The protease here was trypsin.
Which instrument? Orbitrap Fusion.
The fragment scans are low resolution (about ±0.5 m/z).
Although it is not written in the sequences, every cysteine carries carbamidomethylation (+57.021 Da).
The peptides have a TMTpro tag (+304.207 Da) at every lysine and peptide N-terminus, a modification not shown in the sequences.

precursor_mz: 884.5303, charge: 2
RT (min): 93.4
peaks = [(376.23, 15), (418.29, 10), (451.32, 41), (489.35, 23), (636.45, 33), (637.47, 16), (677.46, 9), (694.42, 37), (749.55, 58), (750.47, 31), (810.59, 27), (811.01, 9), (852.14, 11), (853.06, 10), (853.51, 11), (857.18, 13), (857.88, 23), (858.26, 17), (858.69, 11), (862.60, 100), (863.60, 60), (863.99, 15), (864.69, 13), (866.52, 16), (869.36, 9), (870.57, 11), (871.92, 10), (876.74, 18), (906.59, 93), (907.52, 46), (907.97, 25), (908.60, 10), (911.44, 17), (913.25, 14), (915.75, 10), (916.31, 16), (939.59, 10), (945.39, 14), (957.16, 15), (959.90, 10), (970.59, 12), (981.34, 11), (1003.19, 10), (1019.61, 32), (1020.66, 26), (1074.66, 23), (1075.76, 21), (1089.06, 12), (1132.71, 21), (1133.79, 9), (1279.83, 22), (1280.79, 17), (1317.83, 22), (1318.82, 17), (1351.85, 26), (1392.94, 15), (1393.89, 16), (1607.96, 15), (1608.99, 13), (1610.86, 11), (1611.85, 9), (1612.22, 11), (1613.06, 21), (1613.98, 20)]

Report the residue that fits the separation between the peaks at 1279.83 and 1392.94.
Gap of 113.11 observed, consistent with residue mass 113.08 for leucine or isoleucine (L/I).

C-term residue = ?
It is lysine (K).

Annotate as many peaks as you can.
y1 +K: 451.32
y3 +QD: 694.42
y5 +PD: 906.59
y6 +L: 1019.61
y7 +I: 1132.71
y8 +F: 1279.83
y9 +L: 1392.94
b1 +A: 376.23
b2 +L: 489.35
b3 +F: 636.45
b4 +I: 749.55
b5 +L: 862.60
b7 +PD: 1074.66
b9 +QD: 1317.83
y3-NH3: 677.46
b3 13C: 637.47
b4 13C: 750.47
b5 13C: 863.60
y5 13C: 907.52
y6 13C: 1020.66
y7 13C: 1133.79
y8 13C: 1280.79
b9 13C: 1318.82
y9 13C: 1393.89

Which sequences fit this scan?
ALFILPDQDK
Match confidence: 0.99